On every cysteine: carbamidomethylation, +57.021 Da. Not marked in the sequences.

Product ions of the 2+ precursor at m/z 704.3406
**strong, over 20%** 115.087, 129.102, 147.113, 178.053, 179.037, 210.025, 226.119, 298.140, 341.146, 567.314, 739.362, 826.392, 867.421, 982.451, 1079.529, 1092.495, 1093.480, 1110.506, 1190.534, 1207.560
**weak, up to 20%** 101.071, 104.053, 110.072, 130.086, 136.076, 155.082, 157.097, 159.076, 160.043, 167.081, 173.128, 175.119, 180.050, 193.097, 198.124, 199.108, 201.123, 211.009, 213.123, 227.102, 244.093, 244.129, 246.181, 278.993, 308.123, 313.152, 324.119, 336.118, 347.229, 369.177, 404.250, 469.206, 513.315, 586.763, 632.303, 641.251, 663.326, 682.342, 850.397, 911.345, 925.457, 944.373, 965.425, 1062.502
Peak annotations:
147.113: y1
246.181: y2
347.229: y3
404.250: y4
567.314: y5
682.342: y6
739.362: y7
867.421: y8
982.451: y9
1110.506: y10
1207.560: y11
201.123: b2
129.102: y1-H2O
130.086: y1-NH3
850.397: y8-NH3
965.425: y9-NH3
1092.495: y10-H2O
1093.480: y10-NH3
1190.534: y11-NH3
173.128: a2
159.076: int GT
198.124: int PQ-CO
226.119: int PQ
244.093: int QD
313.152: int SPQ
336.118: int GDY
341.146: int PQD
469.206: int PQDQ
641.251: int PQDQGD
101.071: immonium Q
136.076: immonium Y
Peptide: LSPQDQGDYGTVK [near certain]
Modifications: none; Formula: C60H94N16O23; Bond coverage: 11 of 12; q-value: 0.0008; Source protein: Retroviral-like aspartic protease 1 (ASPRV1, Q53RT3); Protein positions: 153-165; Protein's organism: Homo sapiens; Measured neutral mass: 1406.667 Da

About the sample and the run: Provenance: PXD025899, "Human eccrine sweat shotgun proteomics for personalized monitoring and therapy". The sample was prepared from Homo sapiens. Experimental condition: material: eccrine sweat; clinical group: healthy. Enzyme used for proteolysis: trypsin. Instrument for these spectra: Q Exactive Plus. These are deconvoluted peaks, so an ion of higher charge, the precursor included, can appear at its 1+ m/z.